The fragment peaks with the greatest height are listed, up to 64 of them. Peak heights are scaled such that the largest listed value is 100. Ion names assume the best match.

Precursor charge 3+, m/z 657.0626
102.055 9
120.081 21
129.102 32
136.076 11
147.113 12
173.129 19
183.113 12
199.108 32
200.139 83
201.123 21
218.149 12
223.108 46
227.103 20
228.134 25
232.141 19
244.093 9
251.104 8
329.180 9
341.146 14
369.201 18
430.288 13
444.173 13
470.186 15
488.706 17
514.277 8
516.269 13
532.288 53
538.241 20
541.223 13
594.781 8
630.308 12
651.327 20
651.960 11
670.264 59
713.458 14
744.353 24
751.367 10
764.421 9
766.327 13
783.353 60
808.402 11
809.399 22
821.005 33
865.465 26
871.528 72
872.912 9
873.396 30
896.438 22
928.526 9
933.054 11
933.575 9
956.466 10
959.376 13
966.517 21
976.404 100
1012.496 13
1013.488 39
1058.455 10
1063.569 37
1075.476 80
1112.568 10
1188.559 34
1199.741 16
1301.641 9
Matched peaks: immonium E = 102.055 | y_1-18 = 129.102 | y_1 = 147.113 | a_2 = 200.139 | y_2-17 = 201.123 | y_2 = 218.149 | b_2 = 228.134 | b_3 = 329.180 | y_12(2+) = 713.458 | y_14(2+) = 821.005 | y_15(2+) = 871.528 | y_10 = 1199.741
Peptide matches: {"NLTSQLIEIEKQKLIAK": "90%"}
Mods: none | Precursor mass error: +2.1 ppm | Cleavages seen: 6 of 16 | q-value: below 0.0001 | Taxon: Cellulophaga lytica | Measured neutral mass: 1968.166 Da

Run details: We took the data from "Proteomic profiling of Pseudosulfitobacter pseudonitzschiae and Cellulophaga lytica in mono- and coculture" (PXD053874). The study's record names Cellulophaga lytica and Pseudosulfitobacter pseudonitzschiae. Experimental condition: material: cells from agar colonies; medium: RMAR agar (1.2% agar). Peptides were produced with trypsin as the protease. Spectra were recorded on Orbitrap Exploris 480 using HCD fragmentation.